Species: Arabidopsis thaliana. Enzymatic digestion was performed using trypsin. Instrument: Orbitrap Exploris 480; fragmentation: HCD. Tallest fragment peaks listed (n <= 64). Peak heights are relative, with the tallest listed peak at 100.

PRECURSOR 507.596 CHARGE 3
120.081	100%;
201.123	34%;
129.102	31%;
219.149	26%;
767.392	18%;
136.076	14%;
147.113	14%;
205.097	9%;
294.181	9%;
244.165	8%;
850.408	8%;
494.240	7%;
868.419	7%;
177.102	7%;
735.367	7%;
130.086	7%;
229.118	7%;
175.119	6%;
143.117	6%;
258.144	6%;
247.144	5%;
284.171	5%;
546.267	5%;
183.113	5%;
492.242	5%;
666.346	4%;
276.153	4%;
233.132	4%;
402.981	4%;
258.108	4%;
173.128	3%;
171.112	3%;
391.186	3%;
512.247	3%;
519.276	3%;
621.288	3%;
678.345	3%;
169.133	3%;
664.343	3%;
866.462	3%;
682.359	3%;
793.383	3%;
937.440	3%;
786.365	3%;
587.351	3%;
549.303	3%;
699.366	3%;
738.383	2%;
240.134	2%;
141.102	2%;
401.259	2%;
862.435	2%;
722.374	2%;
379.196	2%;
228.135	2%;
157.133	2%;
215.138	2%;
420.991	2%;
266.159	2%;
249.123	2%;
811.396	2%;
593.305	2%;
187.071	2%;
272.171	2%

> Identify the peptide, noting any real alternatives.
DLLNKDYIFDHK (confident, 99%)

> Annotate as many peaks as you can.
147.113 (y1), 284.171 (y2), 546.267 (y4), 937.440 (y7), 229.118 (b2), 699.366 (b6), 862.435 (b7), 129.102 (y1-H2O), 130.086 (y1-NH3), 266.159 (y2-H2O), 201.123 (a2), 228.135 (internal-LN), 120.081 (immonium F), 136.076 (immonium Y)

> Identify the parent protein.
Mitochondrial outer membrane protein porin 4 (VDAC4, Q9FKM2), residues 17 to 28.

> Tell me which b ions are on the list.
b2, b6 and b7.

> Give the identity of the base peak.
mz=120.081; ion=immonium F; description=the immonium ion of phenylalanine

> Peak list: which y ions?
y1, y2, y4 and y7.